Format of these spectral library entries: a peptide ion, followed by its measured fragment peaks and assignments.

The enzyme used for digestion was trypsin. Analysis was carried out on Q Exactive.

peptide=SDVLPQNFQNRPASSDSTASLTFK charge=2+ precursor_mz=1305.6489
203.0661 3 b2
221.1284 2
226.1186 3 int. PQ
274.1399 3 a3
294.1815 8 y2
302.1345 25 b3
340.1617 3 int. PQN
389.0951 2
389.1198 3
389.1534 3
389.1902 1
389.2515 2
395.2294 10 y3
415.2197 2 b4
508.3143 4 y4
595.3458 7 y5
666.3831 3 y6
715.8281 2
818.3665 2
836.3777 1
844.8856 3
854.4623 9 y8
885.4298 4
943.4449 5
973.4507 1
1081.5093 2
1283.6250 2
1299.6378 6 b11
1311.6427 4 y13
1342.6116 7
1467.7261 3 b13
1554.7593 2 b14
1555.7423 3
1556.2850 2
1556.4672 4
1556.7454 6
1582.7673 2
1601.7334 2
1670.7383 6
1688.7511 2
1709.8542 2 y16
1756.8284 16 b16
1758.8174 3
1774.8323 2
1783.8123 1
1856.8885 4
1884.8632 5
1885.8998 2
1902.8682 1
1969.9406 2
1970.9314 4
1987.9432 2
2014.9430 1
2127.6079 2
2178.0308 13
2187.0645 2
2188.0527 5
2195.0532 11
2196.0703 80 y20
2216.0312 4
2309.1548 6 y21
2408.2109 12 y22
2592.2568 17
2610.2788 100 prec
Confidence: near certain, 99%

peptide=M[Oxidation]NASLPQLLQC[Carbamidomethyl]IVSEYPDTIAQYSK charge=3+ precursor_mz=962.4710
213.0858 5 int. PD
234.1456 5 y2
243.1095 11
246.1271 7 int. C[Carbamidomethyl]I-28
262.0858 18 b2
268.1648 5
274.1216 8 int. C[Carbamidomethyl]I
283.1403 5
296.1243 4
333.1236 23 b3
339.2030 15 int. LPQ
342.1762 4
369.1766 5
385.2509 17
397.2089 16 y3
402.1456 8 b4-18
420.1550 5 b4
436.2217 8
451.2294 15
492.7641 6
495.2350 4
508.2417 5 y4-17
510.2911 6
515.2287 14 b5-18
525.2655 16 y4
533.2407 9 b5
568.7454 6
580.3456 21 int. PQLLQ
590.3276 4
596.3011 33 y5
626.3089 6
638.3498 7
640.2904 5
661.3297 5
709.3836 6 y6
740.3790 4 int. PQLLQC[Carbamidomethyl]
758.3544 10 b7
810.4363 21 y7
850.4982 6
852.4243 5
853.4487 7
854.4199 8 b8-17
871.4314 25 b8
924.4675 5
925.4674 21 y8
941.6110 6
966.5099 5 b9-18
968.5002 5
984.5182 9 b9
1021.7462 5
1022.5151 100 y9
1112.5845 10 b10
1147.6195 15
1153.5514 9
1156.5620 8
1185.5833 52 y10
1207.5303 6
1401.6610 37 y12
1467.7642 11
1484.7574 9 b13
1500.7153 17 y13
1541.0115 48
2413.9062 8
2533.7268 8
Confidence: near certain, 99%

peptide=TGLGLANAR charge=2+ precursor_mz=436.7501
69.0707 3
72.0815 12
74.0607 12 a1
80.5660 2
80.5687 2
80.5722 2
84.0448 4
84.0812 12
86.0971 100 imm(L/I)
101.0713 2
102.0555 2
104.0530 2
110.0718 2
120.0812 3
129.1023 15
130.0863 3
136.0758 6
139.1239 9
143.1182 28
147.1132 5
157.1337 2
159.0766 9 b2
171.1128 13
175.1194 8 y1
197.1653 1
198.0881 2
199.1082 2
199.1810 1
215.1398 1
216.0987 1
227.1025 2
228.1352 2 int. GLG
240.1339 3
242.1506 2 int. GLA
246.1569 1 y2
246.1816 3
247.1106 4
254.1508 2 b3-18
261.1552 4
272.1602 2 b3
311.1722 2 b4-18
315.1779 2
329.1833 2 b4
344.1565 3
355.1971 4
360.1987 3 y3
399.1993 2
431.2362 16 y4
443.2264 2
445.2780 1
453.2700 3
455.3351 2
483.3312 2
532.3093 4
544.3198 10 y5
571.3228 2
584.3165 1 y6-17
589.3308 28
601.3019 6
601.3422 50 y6
702.4148 6
713.4191 2
714.4267 7 y7
771.4469 5 y8
Confidence: near certain, 99%